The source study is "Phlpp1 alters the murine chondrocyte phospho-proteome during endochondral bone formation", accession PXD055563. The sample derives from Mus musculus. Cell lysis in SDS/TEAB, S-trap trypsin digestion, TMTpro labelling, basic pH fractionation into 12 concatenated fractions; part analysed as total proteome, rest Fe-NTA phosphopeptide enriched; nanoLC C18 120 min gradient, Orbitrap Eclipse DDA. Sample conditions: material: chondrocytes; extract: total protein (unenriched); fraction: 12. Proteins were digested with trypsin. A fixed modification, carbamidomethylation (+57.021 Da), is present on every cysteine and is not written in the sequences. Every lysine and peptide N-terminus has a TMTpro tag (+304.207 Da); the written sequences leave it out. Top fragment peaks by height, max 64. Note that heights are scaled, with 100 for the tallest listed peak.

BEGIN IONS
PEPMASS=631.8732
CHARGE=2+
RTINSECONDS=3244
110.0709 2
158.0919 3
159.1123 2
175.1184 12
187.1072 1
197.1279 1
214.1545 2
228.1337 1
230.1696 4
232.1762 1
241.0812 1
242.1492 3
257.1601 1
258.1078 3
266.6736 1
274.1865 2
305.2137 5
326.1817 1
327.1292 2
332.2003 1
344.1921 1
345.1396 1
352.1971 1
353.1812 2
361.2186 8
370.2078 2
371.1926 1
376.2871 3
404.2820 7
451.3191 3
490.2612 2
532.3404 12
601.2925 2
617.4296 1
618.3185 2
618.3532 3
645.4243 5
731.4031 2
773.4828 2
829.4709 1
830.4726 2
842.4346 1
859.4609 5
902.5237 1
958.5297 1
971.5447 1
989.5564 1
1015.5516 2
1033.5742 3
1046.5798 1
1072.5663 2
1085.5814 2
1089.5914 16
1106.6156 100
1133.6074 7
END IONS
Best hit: VQIQESVR
Probability correct: 99%
Alternatives: n/a
Calculated monoisotopic mass: 1261.7315 Da
Mass error: +0.3 ppm
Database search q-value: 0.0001
Source protein: Phosphoribosyl pyrophosphate synthase-associated protein 2 (Prpsap2, Q8R574)
Measured neutral mass: 1261.732 Da
Residues the ladder does not order: none
Labelled peaks: y1 at 175.1184, y2 at 274.1865, y3 at 361.2186, y4 at 490.2612, y5 at 618.3185, y6 at 731.4031, y7 at 859.4609, b1 at 404.2820, b2 at 532.3404, b3 at 645.4243, b4 at 773.4828, b5 at 902.5237, b6 at 989.5564, y1-NH3 at 158.0919, y2-NH3 at 257.1601, y3-NH3 at 344.1921, y5-NH3 at 601.2925, y7-NH3 at 842.4346, b6-H2O at 971.5447, a1 at 376.2871, a3 at 617.4296, internal QES-H2O at 327.1292, internal QES at 345.1396, internal IQE-H2O at 353.1812, internal QIQ at 370.2078, internal IQE at 371.1926, whole tag at 305.2137